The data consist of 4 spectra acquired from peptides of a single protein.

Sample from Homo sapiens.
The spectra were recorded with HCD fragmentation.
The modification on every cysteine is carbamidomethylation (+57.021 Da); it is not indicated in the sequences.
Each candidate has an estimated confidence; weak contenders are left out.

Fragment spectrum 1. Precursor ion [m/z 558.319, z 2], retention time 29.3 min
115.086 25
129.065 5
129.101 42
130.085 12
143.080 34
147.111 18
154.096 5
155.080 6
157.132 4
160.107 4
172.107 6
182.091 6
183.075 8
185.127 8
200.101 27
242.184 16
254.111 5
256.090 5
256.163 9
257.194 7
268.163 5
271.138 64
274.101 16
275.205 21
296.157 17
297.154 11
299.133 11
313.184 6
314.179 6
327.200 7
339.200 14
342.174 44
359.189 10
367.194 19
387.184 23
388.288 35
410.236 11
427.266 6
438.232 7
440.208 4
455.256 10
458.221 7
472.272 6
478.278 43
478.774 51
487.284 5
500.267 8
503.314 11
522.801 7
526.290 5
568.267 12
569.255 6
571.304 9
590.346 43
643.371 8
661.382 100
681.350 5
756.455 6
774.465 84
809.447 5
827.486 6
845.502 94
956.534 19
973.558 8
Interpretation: AAQALASDLKK
Estimated probability: 0.99
Assigned peaks: a2 115.086 | y1-H2O 129.101 | y1-NH3 130.085 | b2 143.080 | y1 147.111 | internal-AL-CO 157.132 | internal-AQ-CO 172.107 | internal-AL 185.127 | internal-AQ 200.101 | internal-LK 242.184 | b3-NH3 254.111 | internal-ASD-H2O 256.090 | internal-ALA 256.163 | y2-H2O 257.194 | b3 271.138 | internal-ASD 274.101 | y2 275.205 | internal-QAL 313.184 | a4 314.179 | b4 342.174 | internal-LASD 387.184 | y3 388.288 | a5 427.266 | b5-NH3 438.232 | b5 455.256 | y9-H2O^2+ 478.278 | y9-NH3^2+ 478.774 | y9^2+ 487.284 | y4 503.314 | y10^2+ 522.801 | b6 526.290 | y5 590.346 | y6-H2O 643.371 | y6 661.382 | y7-H2O 756.455 | y7 774.465 | y8-H2O 827.486 | y8 845.502 | y9-NH3 956.534 | y9 973.558

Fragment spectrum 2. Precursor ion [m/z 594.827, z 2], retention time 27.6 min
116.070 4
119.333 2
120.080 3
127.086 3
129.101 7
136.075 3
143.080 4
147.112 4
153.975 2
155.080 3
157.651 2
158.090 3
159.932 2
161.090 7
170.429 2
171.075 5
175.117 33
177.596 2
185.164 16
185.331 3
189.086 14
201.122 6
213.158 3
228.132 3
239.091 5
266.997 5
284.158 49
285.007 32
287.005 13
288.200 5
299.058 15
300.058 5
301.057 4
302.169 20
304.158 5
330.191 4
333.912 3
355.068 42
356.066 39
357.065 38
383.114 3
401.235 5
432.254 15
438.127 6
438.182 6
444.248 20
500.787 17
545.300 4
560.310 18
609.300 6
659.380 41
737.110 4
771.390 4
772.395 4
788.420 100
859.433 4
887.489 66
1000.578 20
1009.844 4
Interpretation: TSLVEVQKER
Estimated probability: 0.99
Assigned peaks: y1-NH3 158.090 | a2 161.090 | b2-H2O 171.075 | y1 175.117 | internal-LV-CO 185.164 | b2 189.086 | internal-SL 201.122 | internal-LV 213.158 | internal-VQ 228.132 | b3-H2O 284.158 | b3 302.169 | y2 304.158 | y5^2+ 330.191 | b4 401.235 | y3 432.254 | y7^2+ 444.248 | y8^2+ 500.787 | y4 560.310 | y5 659.380 | y6-NH3 771.390 | y6 788.420 | y7 887.489 | y8 1000.578

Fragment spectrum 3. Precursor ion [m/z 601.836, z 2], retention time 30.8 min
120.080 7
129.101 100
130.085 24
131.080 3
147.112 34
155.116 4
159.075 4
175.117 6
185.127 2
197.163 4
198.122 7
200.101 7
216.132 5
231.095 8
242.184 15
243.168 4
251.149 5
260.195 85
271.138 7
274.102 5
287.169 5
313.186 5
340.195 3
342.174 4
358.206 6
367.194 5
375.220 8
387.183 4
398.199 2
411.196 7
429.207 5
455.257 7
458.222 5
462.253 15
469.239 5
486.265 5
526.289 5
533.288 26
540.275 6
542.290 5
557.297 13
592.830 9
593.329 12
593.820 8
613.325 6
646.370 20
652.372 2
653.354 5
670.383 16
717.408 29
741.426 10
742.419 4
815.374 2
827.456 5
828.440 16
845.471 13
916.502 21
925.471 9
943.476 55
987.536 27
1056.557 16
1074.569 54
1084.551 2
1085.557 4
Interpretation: KSAAQALASDLK
Estimated probability: 0.99
Assigned peaks: y1-H2O 129.101 | y1-NH3 130.085 | internal-SA-CO 131.080 | y1 147.112 | internal-SA 159.075 | internal-AL 185.127 | b2-H2O 198.122 | internal-AQ 200.101 | b2 216.132 | y2-H2O 242.184 | y2-NH3 243.168 | y2 260.195 | internal-AAQ 271.138 | internal-ASD 274.102 | b3 287.169 | internal-QAL 313.186 | b4-H2O 340.195 | internal-AAQA 342.174 | b4 358.206 | y3 375.220 | internal-LASD 387.183 | y4 462.253 | b5-NH3 469.239 | b5 486.265 | y5 533.288 | b6-NH3 540.275 | b6 557.297 | p-H2O^2+ 592.830 | p-H2O^2+ 13C 593.329 | y6 646.370 | b7-H2O 652.372 | b7-NH3 653.354 | b7 670.383 | y7 717.408 | b8 741.426 | y8-H2O 827.456 | y8-NH3 828.440 | y8 845.471 | y9 916.502 | b10-H2O 925.471 | b10 943.476 | y10 987.536 | b11 1056.557 | y11 1074.569

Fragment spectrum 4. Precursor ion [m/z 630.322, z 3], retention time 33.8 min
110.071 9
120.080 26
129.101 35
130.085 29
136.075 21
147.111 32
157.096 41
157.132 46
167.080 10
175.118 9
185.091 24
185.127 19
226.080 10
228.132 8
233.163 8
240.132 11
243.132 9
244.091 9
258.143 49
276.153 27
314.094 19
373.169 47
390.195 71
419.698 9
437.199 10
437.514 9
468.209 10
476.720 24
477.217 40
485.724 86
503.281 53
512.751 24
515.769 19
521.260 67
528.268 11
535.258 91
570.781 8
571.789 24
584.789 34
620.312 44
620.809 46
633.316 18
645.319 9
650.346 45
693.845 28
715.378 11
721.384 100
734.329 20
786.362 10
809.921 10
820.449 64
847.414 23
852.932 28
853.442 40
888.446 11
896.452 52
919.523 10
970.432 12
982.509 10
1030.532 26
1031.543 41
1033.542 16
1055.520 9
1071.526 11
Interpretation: PSSGFRHSNVVAFINEK
Estimated probability: 0.99
Assigned peaks: immonium H 110.071 | immonium F 120.080 | y1-H2O 129.101 | y1-NH3 130.085 | y1 147.111 | a2 157.096 | b2-H2O 167.080 | b2 185.091 | internal-NE-H2O 226.080 | internal-IN 228.132 | internal-NE 244.091 | y2-H2O 258.143 | y2 276.153 | y3-NH3 373.169 | y3 390.195 | b8-H2O^2+ 419.698 | b9-H2O^2+ 476.720 | b9-NH3^2+ 477.217 | b9^2+ 485.724 | y4 503.281 | b10^2+ 535.258 | b11^2+ 584.789 | b12^2+ 620.312 | y11-NH3^2+ 620.809 | y5-NH3 633.316 | y5 650.346 | b13^2+ 693.845 | y6 721.384 | y7 820.449 | y15^2+ 852.932 | y16^2+ 896.452 | y8 919.523 | b9 970.432

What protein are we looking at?
Testis-expressed protein 13A (TEX13A, Q9BXU3).

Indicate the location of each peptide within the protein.
PSSGFRHSNVVAFINEK (8-24), KSAAQALASDLK (101-112), AAQALASDLKK (103-113), TSLVEVQKER (134-143).

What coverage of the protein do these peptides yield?
The peptides cover 40 of the 409 residues, i.e. 10%.